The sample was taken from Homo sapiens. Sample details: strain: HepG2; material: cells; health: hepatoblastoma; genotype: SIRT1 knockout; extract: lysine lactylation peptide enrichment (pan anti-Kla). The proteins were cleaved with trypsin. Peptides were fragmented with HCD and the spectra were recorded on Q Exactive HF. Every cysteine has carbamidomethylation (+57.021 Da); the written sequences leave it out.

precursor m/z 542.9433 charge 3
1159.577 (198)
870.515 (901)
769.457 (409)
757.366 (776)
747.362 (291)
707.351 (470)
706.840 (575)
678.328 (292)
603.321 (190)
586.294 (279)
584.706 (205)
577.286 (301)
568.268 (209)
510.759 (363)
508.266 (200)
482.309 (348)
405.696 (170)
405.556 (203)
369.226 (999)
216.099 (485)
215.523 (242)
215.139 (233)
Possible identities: {"LTGPSHSK[+72.0211]GSLGEER": "30%"}
Identified fragments:
757.37,y14++
706.84,y13++
577.29,y10-H2O++
678.33,y12++
747.36,y7
586.29,y10++
215.14,b2